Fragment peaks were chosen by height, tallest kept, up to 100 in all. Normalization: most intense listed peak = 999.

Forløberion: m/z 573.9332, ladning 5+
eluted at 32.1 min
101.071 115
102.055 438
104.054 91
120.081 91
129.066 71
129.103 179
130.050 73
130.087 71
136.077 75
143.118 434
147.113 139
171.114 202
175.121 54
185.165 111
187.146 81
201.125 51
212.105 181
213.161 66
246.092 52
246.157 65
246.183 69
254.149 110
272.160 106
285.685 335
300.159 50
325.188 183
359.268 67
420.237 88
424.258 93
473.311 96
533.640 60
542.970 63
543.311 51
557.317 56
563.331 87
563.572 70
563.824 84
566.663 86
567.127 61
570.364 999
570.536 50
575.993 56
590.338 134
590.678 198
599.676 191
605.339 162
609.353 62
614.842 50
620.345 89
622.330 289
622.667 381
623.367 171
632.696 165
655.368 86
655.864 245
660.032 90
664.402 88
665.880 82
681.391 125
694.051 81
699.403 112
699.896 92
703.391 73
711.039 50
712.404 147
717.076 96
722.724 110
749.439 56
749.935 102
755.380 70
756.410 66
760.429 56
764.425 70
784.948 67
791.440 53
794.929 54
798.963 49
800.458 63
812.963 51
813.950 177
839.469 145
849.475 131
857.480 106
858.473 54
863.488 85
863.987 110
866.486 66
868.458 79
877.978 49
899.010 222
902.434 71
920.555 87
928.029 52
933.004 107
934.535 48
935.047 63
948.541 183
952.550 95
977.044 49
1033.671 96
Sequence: AVTIAKERWTNKVAEVVLGTEPNIVK
Probability correct: 99%
Mods: none; Formula: C129H217N35O38; Mass error: +6.0 ppm; Intensity explained: 46%; Protein: CO-methylating acetyl-CoA synthase corrinoid iron-sulfur protein small subunit /acetyl-CoA decarbonylase/synthase delta subunit (SAMN02745219_00977, A0A1M6DMW6); Neutral mass: 2864.630 Da
Fragment assignments: 147.113 = y1 | 246.183 = y2 | 359.268 = y3 | 473.311 = y4 | 570.364 = y5 | 285.685 = y5^2 | 699.403 = y6 | 800.458 = y7 | 857.480 = y8 | 171.114 = b2 | 272.160 = b3 | 699.896 = b12^2 | 749.439 = b13^2 | 784.948 = b14^2 | 849.475 = b15^2 | 899.010 = b16^2 | 599.676 = b16^3 | 948.541 = b17^2 | 632.696 = b17^3 | 129.103 = y1-H2O | 130.087 = y1-NH3 | 681.391 = y6-H2O | 839.469 = y8-H2O | 420.237 = y8-H2O^2 | 952.550 = y9-H2O | 254.149 = b3-H2O | 143.118 = a2 | 300.159 = internal VAE | 325.188 = internal PNI | 424.258 = internal PNIV | 102.055 = imm. E

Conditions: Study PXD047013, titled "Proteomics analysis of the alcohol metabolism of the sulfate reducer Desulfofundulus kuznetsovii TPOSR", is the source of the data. Organism of origin: Desulfofundulus sp. TPOSR. Sample details: strain: TPOSR (DSM 110707); genome: GCF_011393055.1; material: cells; treatment: lactate (20 mM) as electron donor; time: mid-exponential phase. Cleavage enzyme: trypsin. Which instrument and fragmentation? Orbitrap Exploris 480 and HCD.